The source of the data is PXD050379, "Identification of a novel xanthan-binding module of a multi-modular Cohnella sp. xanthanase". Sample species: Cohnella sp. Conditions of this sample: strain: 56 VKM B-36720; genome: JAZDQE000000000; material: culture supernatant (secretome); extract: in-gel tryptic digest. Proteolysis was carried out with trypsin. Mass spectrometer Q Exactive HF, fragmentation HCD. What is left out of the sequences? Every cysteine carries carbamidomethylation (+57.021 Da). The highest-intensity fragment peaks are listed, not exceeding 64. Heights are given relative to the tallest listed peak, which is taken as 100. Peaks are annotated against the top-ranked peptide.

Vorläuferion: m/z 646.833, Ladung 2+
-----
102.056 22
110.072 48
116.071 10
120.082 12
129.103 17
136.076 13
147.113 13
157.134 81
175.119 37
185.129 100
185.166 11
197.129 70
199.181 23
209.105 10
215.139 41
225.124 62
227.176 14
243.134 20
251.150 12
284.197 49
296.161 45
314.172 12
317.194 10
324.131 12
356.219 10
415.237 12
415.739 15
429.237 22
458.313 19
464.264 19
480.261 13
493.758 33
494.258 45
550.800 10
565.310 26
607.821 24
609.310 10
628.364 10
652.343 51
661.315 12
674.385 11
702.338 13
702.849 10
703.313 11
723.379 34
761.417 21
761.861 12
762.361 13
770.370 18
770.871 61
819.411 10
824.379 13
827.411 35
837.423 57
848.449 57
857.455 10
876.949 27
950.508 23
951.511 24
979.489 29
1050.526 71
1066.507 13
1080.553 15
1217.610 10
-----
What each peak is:
ion	m/z
y1	175.119
y4	458.313
y6	674.385
y7	761.417
y8	848.449
y9	979.489
y10	1050.526
b2	243.134
b3	314.172
b2-H2O	225.124
b3-H2O	296.161
a1	116.071
a2	215.139
internal GLI	284.197
Match: (+42.01)-TVAMSSTDGLIR, probability 0.75
Measured neutral mass: 1291.651 Da